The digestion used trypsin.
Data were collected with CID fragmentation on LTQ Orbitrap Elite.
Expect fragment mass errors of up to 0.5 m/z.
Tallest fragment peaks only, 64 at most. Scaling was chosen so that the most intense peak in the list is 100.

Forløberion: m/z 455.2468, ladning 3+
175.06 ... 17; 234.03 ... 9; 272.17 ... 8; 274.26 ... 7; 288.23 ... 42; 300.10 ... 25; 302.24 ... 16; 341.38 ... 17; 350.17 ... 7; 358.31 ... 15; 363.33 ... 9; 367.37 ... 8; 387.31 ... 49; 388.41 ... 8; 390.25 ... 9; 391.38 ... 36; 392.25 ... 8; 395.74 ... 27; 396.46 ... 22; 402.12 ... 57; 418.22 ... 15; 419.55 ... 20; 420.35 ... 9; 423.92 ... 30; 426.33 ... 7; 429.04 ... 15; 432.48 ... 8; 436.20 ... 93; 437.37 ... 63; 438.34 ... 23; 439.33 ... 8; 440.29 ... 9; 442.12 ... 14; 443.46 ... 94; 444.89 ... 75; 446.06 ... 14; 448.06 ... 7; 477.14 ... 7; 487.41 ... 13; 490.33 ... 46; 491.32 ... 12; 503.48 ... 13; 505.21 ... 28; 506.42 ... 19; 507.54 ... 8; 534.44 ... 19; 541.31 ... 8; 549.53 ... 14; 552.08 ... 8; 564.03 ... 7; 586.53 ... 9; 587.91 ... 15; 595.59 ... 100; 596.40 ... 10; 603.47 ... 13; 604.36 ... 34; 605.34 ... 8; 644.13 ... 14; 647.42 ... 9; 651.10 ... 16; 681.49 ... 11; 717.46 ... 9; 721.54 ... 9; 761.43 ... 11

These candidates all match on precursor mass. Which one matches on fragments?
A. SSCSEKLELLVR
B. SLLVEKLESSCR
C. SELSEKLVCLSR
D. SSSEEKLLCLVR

D. In terms of matched b and y ions, the counts are 6 for A, 3 for B, 4 for C and 13 for D.

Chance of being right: 0.99
Explained peaks:
b2 or y1	175.06
y2	274.26
y5 2+	302.24
y3	387.31
y3 M+1	388.41
y11 3+	426.33
y8 2+	487.41
y4	490.33
y4 M+1	491.32
y9 2+	552.08
y10 2+ or b11 2+	595.59
y5	603.47
b7	761.43